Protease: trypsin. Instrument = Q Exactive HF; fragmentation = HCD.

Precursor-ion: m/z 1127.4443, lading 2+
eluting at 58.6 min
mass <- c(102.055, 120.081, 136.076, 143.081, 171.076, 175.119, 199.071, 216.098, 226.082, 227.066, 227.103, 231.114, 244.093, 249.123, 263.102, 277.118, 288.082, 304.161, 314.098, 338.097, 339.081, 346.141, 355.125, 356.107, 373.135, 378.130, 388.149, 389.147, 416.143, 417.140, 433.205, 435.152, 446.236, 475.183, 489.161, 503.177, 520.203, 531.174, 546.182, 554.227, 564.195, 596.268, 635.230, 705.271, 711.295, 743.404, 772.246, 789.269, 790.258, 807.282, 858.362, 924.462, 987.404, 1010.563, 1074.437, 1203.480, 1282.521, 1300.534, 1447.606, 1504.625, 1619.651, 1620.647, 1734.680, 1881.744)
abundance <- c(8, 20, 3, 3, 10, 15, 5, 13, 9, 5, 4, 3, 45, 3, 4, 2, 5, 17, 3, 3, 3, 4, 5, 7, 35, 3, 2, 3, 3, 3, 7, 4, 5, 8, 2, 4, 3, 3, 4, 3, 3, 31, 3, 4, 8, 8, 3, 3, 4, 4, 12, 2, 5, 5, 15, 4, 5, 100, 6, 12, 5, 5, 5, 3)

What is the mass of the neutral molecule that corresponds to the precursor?
That works out to 2252.874 Da: (m/z − 1.00728) × 2.

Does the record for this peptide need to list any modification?
Negative.

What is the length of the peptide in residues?
The peptide has 18 residues.

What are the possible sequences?
NEEFDDGFPESEFDYEER
Conf.: 99%

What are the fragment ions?
102.06 Imm-E, 120.08 Imm-F, 136.08 Imm-Y, 175.12 y1, 216.10 a2, 226.08 b2-H2O, 227.07 b2-NH3, 227.10 int PE, 244.09 b2, 249.12 int EF-CO, 263.10 int FD, 277.12 int EF, 288.08 int DDG, 304.16 y2, 355.13 b3-H2O, 356.11 b3-NH3, 373.14 b3, 378.13 int FDD, 433.21 y3, 435.15 int FDDG, 503.18 b4-NH3, 520.20 b4, 596.27 y4, 635.23 b5, 705.27 int PESEFD, 711.30 y5, 789.27 b7-H2O, 790.26 b7-NH3, 807.28 b7, 858.36 y6, 987.40 y7, 1074.44 y8, 1203.48 y9, 1282.52 y10-H2O, 1300.53 y10, 1447.61 y11, 1504.63 y12, 1619.65 y13, 1620.65 y13 iso1, 1734.68 y14, 1881.74 y15

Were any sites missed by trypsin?
No missed cleavages.

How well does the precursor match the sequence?
m/z (calc) = 1127.4402; error = +3.6 ppm.

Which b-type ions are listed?
b2, b3, b4, b5 and b7.